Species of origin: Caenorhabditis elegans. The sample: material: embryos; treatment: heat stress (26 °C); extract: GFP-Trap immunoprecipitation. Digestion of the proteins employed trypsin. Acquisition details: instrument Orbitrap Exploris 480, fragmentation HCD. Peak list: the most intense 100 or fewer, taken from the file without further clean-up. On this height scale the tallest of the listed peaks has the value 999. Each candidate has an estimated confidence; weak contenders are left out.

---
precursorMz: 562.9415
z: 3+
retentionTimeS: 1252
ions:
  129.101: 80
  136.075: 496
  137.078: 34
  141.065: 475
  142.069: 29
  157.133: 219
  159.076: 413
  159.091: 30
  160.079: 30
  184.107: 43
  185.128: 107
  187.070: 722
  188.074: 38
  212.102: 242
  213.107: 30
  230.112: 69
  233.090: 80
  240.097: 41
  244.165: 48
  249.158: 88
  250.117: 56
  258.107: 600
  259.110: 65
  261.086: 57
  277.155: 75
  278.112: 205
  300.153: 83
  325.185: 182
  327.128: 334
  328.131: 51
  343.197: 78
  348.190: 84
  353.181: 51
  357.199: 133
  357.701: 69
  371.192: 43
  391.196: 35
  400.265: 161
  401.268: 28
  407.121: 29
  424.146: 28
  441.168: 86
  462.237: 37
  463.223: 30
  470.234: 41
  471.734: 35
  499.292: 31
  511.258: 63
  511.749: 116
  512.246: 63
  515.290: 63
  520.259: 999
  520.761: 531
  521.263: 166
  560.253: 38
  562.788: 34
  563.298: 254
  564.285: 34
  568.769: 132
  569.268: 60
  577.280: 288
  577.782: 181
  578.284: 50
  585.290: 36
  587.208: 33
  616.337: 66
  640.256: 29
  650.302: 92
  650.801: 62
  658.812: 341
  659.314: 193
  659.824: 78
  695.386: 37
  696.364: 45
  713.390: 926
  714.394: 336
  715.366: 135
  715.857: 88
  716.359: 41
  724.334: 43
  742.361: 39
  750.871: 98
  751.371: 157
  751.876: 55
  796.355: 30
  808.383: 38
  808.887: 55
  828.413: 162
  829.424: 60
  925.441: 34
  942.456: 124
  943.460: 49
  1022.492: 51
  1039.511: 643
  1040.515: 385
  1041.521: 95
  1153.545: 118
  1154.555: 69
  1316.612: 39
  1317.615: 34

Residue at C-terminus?
Residue: lysine (K).

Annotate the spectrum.
  244.165 y2 +PK
  400.265 y3 +R
  515.290 y4 +D
  616.337 y5 +T
  713.390 y6 +P
  357.199 y6 2+
  828.413 y7 +D
  942.456 y8 +N
  471.734 y8 2+
  1039.511 y9 +P
  520.259 y9 2+
  1153.545 y10 +N
  577.280 y10 2+
  1316.612 y11 +Y
  658.812 y11 2+
  750.871 y13 2+ +AL
  808.383 y14 2+ +D
  187.070 b2 +AD
  258.107 b3 +A
  371.192 b4 +L
  129.101 y1-H2O
  695.386 y6-H2O
  696.364 y6-NH3
  348.190 y6-H2O 2+
  925.441 y8-NH3
  463.223 y8-NH3 2+
  1022.492 y9-NH3
  511.258 y9-H2O 2+
  511.749 y9-NH3 2+
  568.769 y10-NH3 2+
  650.302 y11-NH3 2+
  742.361 y13-NH3 2+
  240.097 b3-H2O
  353.181 b4-H2O
  159.076 a2
  230.112 a3
  343.197 a4
  157.133 int(AL-CO)
  184.107 int(NP-CO)
  185.128 int(AL)
  212.102 int(NP)
  249.158 int(LY-CO)
  250.117 int(YN-CO)
  277.155 int(LY)
  278.112 int(YN)
  300.153 int(DAL)
  327.128 int(PND)
  391.196 int(LYN)
  441.168 int(NPND)
  470.234 int(PTDR)
  640.256 int(PNDPTD)
  136.075 imm Y
  137.078 imm Y 13C
  160.079 a2 13C
  188.074 b2 13C
  213.107 int(NP) 13C
  259.110 b3 13C
  328.131 int(PND) 13C
  357.701 y6 2+ 13C
  401.268 y3 13C
  512.246 y9-NH3 2+ 13C
  520.761 y9 2+ 13C
  521.263 y9 2+ 13C2
  569.268 y10-NH3 2+ 13C
  577.782 y10 2+ 13C
  578.284 y10 2+ 13C2
  650.801 y11-NH3 2+ 13C
  659.314 y11 2+ 13C
  714.394 y6 13C
  751.371 y13 2+ 13C
  751.876 y13 2+ 13C2
  808.887 y14 2+ 13C
  829.424 y7 13C
  943.460 y8 13C
  1040.515 y9 13C
  1041.521 y9 13C2
  1154.555 y10 13C
  1317.615 y11 13C

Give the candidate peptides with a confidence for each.
ADALYNPNDPTDRPK - confident

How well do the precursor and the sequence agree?
The m/z should be 562.9409 in theory, so the error is +1.0 ppm.

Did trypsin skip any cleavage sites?
No.

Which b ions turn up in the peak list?
b2, b3 and b4.

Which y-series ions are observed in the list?
y2, y3, y4, y5, y6, y7, y8, y9, y10, y11, y13 and y14.